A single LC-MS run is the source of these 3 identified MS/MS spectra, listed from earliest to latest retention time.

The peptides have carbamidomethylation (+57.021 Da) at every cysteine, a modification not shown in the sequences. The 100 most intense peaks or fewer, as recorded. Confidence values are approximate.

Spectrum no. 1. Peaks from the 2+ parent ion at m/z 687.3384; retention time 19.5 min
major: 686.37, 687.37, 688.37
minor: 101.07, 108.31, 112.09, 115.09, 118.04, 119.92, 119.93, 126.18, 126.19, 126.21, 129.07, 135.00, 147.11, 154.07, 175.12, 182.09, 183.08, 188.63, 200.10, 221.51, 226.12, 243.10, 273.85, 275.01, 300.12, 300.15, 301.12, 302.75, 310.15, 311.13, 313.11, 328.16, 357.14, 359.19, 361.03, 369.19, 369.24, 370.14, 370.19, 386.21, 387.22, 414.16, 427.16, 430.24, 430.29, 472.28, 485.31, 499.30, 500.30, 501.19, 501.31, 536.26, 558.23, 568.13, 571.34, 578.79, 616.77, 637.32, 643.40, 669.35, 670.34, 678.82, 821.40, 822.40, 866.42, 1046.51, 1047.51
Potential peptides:
1. QAQPQPSTSSASGK, 0.90
Formula: C55H92N18O23
Monoisotopic mass: 1372.6583 Da
Explained intensity: 21%
Residues whose order the peaks leave open: Q1-A2, P4-Q5, P6-S7, S9-G13
Ion assignments:
101.07: a1
147.11: y1
182.09: b2-H2O
183.08: b2-NH3
200.10: b2
226.12: internal QP
310.15: b3-H2O
311.13: b3-NH3
328.16: b3
536.26: y6
578.79: y12-H2O²⁺
637.32: y7
678.82: precursor-NH3²⁺
821.40: y9
822.40: y9 iso1
1046.51: y11
1047.51: y11 iso1

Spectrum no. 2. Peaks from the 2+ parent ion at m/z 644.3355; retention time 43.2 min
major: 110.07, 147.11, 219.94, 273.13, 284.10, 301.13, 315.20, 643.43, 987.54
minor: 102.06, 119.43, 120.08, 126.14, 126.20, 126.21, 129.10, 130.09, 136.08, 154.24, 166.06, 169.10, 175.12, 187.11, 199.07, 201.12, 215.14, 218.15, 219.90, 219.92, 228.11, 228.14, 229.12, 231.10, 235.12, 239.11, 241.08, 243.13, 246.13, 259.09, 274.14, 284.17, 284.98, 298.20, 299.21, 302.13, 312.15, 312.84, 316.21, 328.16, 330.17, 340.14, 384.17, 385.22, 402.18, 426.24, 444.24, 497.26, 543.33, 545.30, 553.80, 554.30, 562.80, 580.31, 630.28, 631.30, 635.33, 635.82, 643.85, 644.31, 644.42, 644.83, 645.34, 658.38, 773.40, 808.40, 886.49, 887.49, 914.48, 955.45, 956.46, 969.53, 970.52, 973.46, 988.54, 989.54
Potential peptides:
1. YHTLDITEPAK, 0.99
Formula: C58H90N14O19
Monoisotopic mass: 1286.6507 Da
Explained intensity: 75%
Residues whose order the peaks leave open: none
Ion assignments:
102.06: imm(E)
110.07: imm(H)
129.10: y1-H2O
130.09: y1-NH3
136.08: imm(Y)
147.11: y1
169.10: internal PA
201.12: y2-NH3
215.14: internal TL
218.15: y2
229.12: internal LD
231.10: internal TE
239.11: internal HT
273.13: a2
274.14: a2 iso1
301.13: b2
302.13: b2 iso1
312.15: internal TLD-H2O
315.20: y3
316.21: y3 iso1
330.17: internal TLD
384.17: b3-H2O
402.18: b3
426.24: y4-H2O
444.24: y4
497.26: b4-H2O
545.30: y5
553.80: y10-H2O²⁺
554.30: y10-H2O²⁺ iso1
562.80: y10²⁺
630.28: b5
635.33: precursor-H2O²⁺
635.82: precursor-H2O²⁺ iso1
658.38: y6
773.40: y7
886.49: y8
887.49: y8 iso1
955.45: b8-H2O
956.46: b8-H2O iso1
969.53: y9-H2O
970.52: y9-H2O iso1
973.46: b8
987.54: y9
988.54: y9 iso1
989.54: y9 iso2

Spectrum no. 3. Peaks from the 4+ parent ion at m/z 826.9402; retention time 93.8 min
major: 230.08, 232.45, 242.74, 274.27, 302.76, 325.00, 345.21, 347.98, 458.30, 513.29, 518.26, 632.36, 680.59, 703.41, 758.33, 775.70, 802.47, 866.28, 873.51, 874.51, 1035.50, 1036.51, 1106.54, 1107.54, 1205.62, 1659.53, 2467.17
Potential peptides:
1. EALQHLDEVAVQLEQSLGEAATVAVASSLPTK, 0.90
Formula: C143H238N38O51
Monoisotopic mass: 3303.7198 Da
Explained intensity: 60%
Residues whose order the peaks leave open: E1-V9, Q12-V23, P30-K32
Ion assignments:
345.21: y3
458.30: y4
518.26: b9²⁺
632.36: y6
703.41: y7
802.47: y8
873.51: y9
874.51: y9 iso1
1035.50: b9
1036.51: b9 iso1
1106.54: b10
1107.54: b10 iso1
1205.62: b11

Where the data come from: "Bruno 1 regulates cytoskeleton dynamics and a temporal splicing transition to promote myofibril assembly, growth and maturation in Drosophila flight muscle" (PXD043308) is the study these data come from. The sample was prepared from Drosophila melanogaster. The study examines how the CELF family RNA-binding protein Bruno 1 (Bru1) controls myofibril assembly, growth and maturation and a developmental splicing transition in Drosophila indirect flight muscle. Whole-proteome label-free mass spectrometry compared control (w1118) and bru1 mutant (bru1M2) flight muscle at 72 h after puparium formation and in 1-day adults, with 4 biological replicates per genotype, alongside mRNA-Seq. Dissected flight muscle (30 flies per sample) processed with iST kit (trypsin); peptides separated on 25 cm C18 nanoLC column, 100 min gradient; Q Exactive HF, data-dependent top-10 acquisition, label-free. Sample conditions: material: flight muscle. Proteins were digested with trypsin. The measurements used Q Exactive HF as the mass spectrometer and HCD for fragmentation.